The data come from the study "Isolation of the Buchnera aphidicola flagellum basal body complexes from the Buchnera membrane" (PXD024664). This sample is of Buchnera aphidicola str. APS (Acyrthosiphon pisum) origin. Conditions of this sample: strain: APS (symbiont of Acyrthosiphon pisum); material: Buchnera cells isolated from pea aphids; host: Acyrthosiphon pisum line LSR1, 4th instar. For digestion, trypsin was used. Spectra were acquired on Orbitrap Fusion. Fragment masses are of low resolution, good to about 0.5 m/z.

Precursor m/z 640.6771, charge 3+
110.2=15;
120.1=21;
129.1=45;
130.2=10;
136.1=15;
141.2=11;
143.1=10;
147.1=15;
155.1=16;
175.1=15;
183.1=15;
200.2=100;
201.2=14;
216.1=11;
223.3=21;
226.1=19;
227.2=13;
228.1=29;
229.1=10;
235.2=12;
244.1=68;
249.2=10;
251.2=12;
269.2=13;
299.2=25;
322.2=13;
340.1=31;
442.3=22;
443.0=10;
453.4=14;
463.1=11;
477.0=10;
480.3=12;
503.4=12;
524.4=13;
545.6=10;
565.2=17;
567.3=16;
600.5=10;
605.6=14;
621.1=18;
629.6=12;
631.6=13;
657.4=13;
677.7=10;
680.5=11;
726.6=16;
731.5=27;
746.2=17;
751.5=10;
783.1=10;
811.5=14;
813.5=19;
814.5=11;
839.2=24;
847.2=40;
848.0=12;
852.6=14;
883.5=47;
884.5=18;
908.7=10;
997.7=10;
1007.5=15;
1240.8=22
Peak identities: 147.1 [y_1 +K] | 244.1 [y_2 +P] | 657.4 [y_5 +YLH] | 883.5 [y_7 +PE] | 442.3 [y_7^2+] | 1240.8 [y_11] | 621.1 [y_11^2+] | 677.7 [y_12^2+ +I] | 746.2 [y_13^2+ +H] | 811.5 [y_14^2+ +M] | 847.2 [y_15^2+ +A] | 565.2 [y_15^3+] | 228.1 [b_2 +NI] | 299.2 [b_3 +A] | 567.3 [b_5 +MH] | 680.5 [b_6 +I] | 751.5 [b_7 +A] | 839.2 [b_15^2+] | 129.1 [y_1-18] | 200.2 [a_2] | 136.1 [immonium Y] | 884.5 [y_7 isotope]
Candidates, best first:
  NIAMHIAASKPEYLHPK	99%
Modifications: none; Theoretical neutral mass: 1919.0087 Da; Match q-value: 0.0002; Protein match: Elongation factor Ts (tsf, P57326); Protein positions: 169-185; Observed mass: 1919.009 Da; Order not shown by the fragments: N1-I2, A8-K10, P11-E12, Y13-H15